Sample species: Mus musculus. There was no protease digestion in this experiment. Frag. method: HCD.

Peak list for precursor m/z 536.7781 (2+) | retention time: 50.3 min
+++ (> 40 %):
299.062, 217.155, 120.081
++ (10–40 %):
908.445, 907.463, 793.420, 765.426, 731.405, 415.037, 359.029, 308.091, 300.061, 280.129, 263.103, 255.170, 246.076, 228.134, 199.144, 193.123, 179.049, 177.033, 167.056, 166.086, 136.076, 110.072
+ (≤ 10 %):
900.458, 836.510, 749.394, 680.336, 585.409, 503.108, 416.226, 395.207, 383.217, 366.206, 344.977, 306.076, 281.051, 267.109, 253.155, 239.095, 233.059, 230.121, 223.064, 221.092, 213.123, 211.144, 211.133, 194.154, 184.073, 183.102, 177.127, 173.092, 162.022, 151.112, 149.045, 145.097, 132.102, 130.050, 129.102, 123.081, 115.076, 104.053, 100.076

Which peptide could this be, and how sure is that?
ATSRYTLNF
Estimated confidence: 99%

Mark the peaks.
imm. F at 120.081, imm. Y at 136.076, a2 at 145.097, y1 at 166.086, b2 at 173.092, y2-NH3 at 263.103, y2 at 280.129, b4 at 416.226, b6 at 680.336, a7 at 765.426, b7 at 793.420, y7 at 900.458, b8 at 907.463

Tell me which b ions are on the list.
b2, b4, b6, b7 and b8.

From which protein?
Versican core protein (Vcan, Q62059), residues 157 to 165.

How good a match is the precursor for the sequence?
theoretical_mz=536.7747; error=+6.3 ppm.